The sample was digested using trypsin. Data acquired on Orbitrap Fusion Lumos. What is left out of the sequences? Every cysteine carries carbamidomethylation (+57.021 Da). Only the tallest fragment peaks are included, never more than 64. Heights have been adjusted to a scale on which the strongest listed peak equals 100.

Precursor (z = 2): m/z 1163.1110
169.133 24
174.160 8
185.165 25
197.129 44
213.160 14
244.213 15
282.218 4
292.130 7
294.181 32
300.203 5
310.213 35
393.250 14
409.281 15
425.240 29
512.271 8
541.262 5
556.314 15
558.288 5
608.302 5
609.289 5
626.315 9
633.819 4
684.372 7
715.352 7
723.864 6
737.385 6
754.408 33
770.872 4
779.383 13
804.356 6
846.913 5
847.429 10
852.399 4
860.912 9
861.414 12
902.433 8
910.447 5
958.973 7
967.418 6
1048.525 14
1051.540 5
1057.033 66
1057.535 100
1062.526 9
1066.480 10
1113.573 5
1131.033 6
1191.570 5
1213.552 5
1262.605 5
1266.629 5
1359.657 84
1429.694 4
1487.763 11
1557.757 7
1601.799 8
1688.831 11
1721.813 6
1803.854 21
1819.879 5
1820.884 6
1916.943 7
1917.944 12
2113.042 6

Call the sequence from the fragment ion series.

Precursor record: m/z 1163.1110 | charge 2+ | neutral mass 2324.207 Da.

The y ladder begins at 19.018 (water plus a proton) and is read from the C-terminus:
y2 294.181: +275.163 = possibly F + K (order not shown)
y3 393.250: +99.069 = V
y4 556.314: +163.064 = Y
y5 684.372: +128.058 = Q
y6 847.429: +163.057 = Y
y8 1062.526: +215.097 = possibly N + T, or Q + S (order not shown)
y9 1191.570: +129.044 = E
y10 1262.605: +71.035 = A
y11 1359.657: +97.052 = P
y12 1487.763: +128.106 = K
y13 1601.799: +114.036 = N
y14 1688.831: +87.032 = S
y15 1803.854: +115.023 = D
y16 1916.943: +113.089 = L/I
The whole peptide (MH+) lies 408.27 above the last y ion, matching residues not identified by this step

b ions read from the N-terminal end; the starting point is a proton (1.007):
b2 213.160: +212.153 = possibly L/I + V (order not shown)
b3 310.213: +97.053 = P
b4 409.281: +99.068 = V

Sequence with mass gaps: [gap 212.153]PVLDSNKPAE[gap 215.097]YQYV[gap 275.163]. I and L are not distinguished.

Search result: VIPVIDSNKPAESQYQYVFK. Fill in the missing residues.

VI weighs 212.152, for the gap of 212.153.
SQ weighs 215.091, for the gap of 215.097.
FK weighs 275.163, for the gap of 275.163.
Its calculated mass is 2324.205 Da, and the precursor gives 2324.207.

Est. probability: 99%
What each peak is: int. PV-CO = 169.13; a2 = 185.17; int. PV = 197.13; b2 = 213.16; a3 = 282.22; int. QY = 292.13; y2 = 294.18; b3 = 310.21; y3 = 393.25; b4 = 409.28; int. PVID = 425.24; int. PVIDS = 512.27; y4 = 556.31; int. PVIDSN = 626.32; y5 = 684.37; y6 = 847.43; y15^2+ = 902.43; y16^2+ = 958.97; y18-NH3^2+ = 1048.53; y18^2+ = 1057.03; y18^2+ 13C = 1057.54; y8 = 1062.53; y19^2+ = 1113.57; y9 = 1191.57; y10 = 1262.61; y11 = 1359.66; y12 = 1487.76; y13 = 1601.80; y14 = 1688.83; y15 = 1803.85; y16 = 1916.94; y16 13C = 1917.94